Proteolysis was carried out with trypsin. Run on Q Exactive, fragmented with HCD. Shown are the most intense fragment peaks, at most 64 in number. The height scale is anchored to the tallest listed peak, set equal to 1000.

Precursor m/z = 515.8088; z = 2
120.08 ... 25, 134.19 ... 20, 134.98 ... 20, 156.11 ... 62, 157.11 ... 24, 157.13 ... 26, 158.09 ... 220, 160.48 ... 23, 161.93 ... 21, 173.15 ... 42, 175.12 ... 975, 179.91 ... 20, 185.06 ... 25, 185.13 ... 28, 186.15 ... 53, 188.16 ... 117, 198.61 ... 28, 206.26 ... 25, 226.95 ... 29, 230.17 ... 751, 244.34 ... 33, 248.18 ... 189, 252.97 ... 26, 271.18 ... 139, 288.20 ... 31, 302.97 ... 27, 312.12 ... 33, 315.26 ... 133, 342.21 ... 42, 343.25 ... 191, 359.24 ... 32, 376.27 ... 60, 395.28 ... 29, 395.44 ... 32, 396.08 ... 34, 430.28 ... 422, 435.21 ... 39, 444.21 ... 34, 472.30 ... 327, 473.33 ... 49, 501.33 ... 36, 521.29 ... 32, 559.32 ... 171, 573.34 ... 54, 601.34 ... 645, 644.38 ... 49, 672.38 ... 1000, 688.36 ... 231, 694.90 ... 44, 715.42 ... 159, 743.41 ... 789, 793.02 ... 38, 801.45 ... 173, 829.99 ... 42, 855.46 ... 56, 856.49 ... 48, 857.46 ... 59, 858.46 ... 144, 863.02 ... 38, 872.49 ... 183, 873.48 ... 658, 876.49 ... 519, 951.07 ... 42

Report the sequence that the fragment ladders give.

A precursor at m/z 515.8088 with charge 2+ means a neutral mass of 1029.603 Da.

Reading from the C-terminal end, the y series starts at water plus a proton (19.018):
y1 175.12: +156.10 = R
y2 288.20: +113.08 = L/I
y3 359.24: +71.04 = A
y4 430.28: +71.04 = A
y5 559.32: +129.04 = E
y6 688.36: +129.04 = E
From the final y ion to the whole peptide (MH+): 342.25 = L/I with the terminal +229.16

b series | from N-terminus | start H+ (1.007):
b1 343.25: +342.24 = L/I with the terminal +229.16
b2 472.30: +129.05 = E
b3 601.34: +129.04 = E
b4 672.38: +71.04 = A
b5 743.41: +71.03 = A
Remainder from the last b ion to MH+ minus water: 269.19 = perhaps L/I + R (order unknown)

The match is [TMT6plex]-LEEAALR (calculated mass 1029.602 Da). These steps cannot tell L from I.

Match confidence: 0.99
Fragment matches: [(157.11, "y1-H2O"), (157.13, "int(AL-CO)"), (158.09, "y1-NH3"), (175.12, "y1"), (185.13, "int(AL)"), (230.17, "tag ion"), (271.18, "y2-NH3"), (288.20, "y2"), (315.26, "a1"), (342.21, "y3-NH3"), (343.25, "b1"), (359.24, "y3"), (430.28, "y4"), (472.30, "b2"), (559.32, "y5"), (573.34, "a3"), (601.34, "b3"), (644.38, "a4"), (672.38, "b4"), (688.36, "y6"), (715.42, "a5"), (743.41, "b5")]